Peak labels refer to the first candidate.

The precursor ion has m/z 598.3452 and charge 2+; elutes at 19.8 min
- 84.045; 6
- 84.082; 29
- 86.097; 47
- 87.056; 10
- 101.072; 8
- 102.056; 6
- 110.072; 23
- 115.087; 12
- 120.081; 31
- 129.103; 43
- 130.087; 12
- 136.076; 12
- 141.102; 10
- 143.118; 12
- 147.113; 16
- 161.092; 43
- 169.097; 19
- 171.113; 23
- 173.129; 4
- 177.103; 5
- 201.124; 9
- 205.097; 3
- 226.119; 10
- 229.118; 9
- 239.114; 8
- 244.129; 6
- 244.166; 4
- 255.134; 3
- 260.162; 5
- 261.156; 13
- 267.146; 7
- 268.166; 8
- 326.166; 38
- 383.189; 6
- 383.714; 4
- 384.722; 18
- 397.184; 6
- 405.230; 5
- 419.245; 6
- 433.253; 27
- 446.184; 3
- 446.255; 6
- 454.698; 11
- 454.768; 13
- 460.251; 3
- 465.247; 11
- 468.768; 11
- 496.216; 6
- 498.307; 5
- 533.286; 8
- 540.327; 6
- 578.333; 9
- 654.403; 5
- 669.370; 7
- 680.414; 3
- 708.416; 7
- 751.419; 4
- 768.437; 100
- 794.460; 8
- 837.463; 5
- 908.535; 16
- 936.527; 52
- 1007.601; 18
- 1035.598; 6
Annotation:
161.092: y2
260.162: y3
229.118: b2
498.307: b4
768.437: b7
384.722: b7²⁺
433.253: b8²⁺
936.527: b9
468.768: b9²⁺
1035.598: b10
837.463: y9-NH3
751.419: b7-NH3
460.251: b9-NH3²⁺
201.124: a2
908.535: a9
1007.601: a10
268.166: internal PAV
84.045: immonium E-H2O
86.097: immonium L/I
87.056: immonium N
102.056: immonium E
What it could be:
- VELRVGNPAVAA 0.99
Mods: none
From protein: Pyruvate:ferredoxin oxidoreductase gamma subunit (porC, A0A0K2G9G6)
Residues: 224-235

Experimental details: The specimen is from Nitrospira moscoviensis. Soluble proteins: bead/sonication lysis, TCA precipitation, urea, DTT/IAM, trypsin, high pH RP fractionation (8 fractions). Membranes: French press, ultracentrifugation, DDM solubilisation, LysC/trypsin/chymotrypsin digests, Oasis HLB. Nano-LC DDA on Q Exactive Plus, duplicate injections. Experimental condition: strain: M-1; genome: NZ_CP011801.1; material: cells; medium: NOB mineral salts medium with nitrite; setting: membrane bioreactor, steady state; extract: membrane protein fraction (DDM solubilised). Digestion protease: trypsin.